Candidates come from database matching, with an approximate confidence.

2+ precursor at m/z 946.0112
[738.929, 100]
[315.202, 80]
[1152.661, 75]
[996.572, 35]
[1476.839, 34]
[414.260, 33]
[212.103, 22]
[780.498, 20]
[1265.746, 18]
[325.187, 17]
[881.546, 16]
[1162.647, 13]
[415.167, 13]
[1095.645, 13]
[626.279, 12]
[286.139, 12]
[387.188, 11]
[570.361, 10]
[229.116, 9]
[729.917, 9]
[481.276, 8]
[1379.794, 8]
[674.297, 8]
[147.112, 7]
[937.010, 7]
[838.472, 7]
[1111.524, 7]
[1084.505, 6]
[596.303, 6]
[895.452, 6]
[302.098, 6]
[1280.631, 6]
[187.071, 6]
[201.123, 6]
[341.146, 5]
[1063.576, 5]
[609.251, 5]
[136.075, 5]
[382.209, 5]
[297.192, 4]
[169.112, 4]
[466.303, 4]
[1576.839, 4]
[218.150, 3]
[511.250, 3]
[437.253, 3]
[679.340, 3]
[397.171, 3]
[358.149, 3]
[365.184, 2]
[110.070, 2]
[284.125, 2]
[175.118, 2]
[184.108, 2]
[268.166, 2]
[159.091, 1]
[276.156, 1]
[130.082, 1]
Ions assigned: 147.11 is y1 +K; 218.15 is y2 +A; 315.20 is y3 +P; 570.36 is y6 +GVV; 780.50 is y8 +PI; 881.55 is y9 +T; 996.57 is y10 +D; 1095.65 is y11 +V; 1152.66 is y12 +G; 1265.75 is y13 +L; 1379.79 is y14 +N; 1476.84 is y15 +P; 738.93 is y15^2; 229.12 is b2 +LD; 286.14 is b3 +G; 626.28 is b6 +EPN; 895.45 is b9 +LGV; 1111.52 is b11 +DT; 297.19 is y3-H2O; 729.92 is y15-H2O^2; 397.17 is b4-H2O; 609.25 is b6-NH3; 201.12 is a2; 937.01 is p-H2O^2; 184.11 is internal PN-CO; 187.07 is internal GE; 212.10 is internal PN; 268.17 is internal PIG; 284.13 is internal GEP; 302.10 is internal DGE; 325.19 is internal PNL; 341.15 is internal EPN; 382.21 is internal PNLG; 466.30 is internal PIGVV; 481.28 is internal PNLGV; 596.30 is internal PNLGVD
Sequence: LDGEPNLGVDTPIGVVPAK
Reliability: 0.99
Calculated monoisotopic mass: 1890.0098 Da | Precursor error: -1.1 ppm | Share of listed intensity explained: 81% | Neutral mass: 1890.008 Da | Residues the ladder does not order: L1-D2, P12-I13, G14-V16

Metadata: Sample species: Heligmosomoides polygyrus bakeri. Experimental condition: material: excretory-secretory products; time: L4 stage (6 days post infection). Enzymatic digestion was performed using trypsin. Spectra from LTQ Orbitrap Elite.